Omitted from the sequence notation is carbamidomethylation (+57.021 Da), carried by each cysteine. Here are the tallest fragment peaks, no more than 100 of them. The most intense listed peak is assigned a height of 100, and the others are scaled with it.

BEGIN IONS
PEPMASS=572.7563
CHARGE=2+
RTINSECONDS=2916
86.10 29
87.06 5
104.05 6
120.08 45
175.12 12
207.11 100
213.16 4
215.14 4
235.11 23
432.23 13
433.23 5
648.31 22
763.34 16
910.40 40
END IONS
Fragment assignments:
* 207.11 = a2
* 120.08 = imm F
* 910.40 = y7
* 235.11 = b2
* 648.31 = y5
* 763.34 = y6
* 432.23 = y3
* 175.12 = y1
Best hit: SFFDTDAWR [very high, 99%]
Error: -0.4 ppm
Bonds covered: 5 of 8
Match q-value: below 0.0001
Species: Caulobacter vibrioides
Neutral mass: 1143.498 Da

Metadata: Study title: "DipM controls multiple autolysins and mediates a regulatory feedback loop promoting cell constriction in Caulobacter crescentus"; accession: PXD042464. The sample was taken from Caulobacter vibrioides. Sample details: strain: NA1000 derivative; material: cells; extract: anti-FLAG co-immunoprecipitation after formaldehyde crosslinking. Digestion protease: trypsin. Setup: Q Exactive Plus, HCD.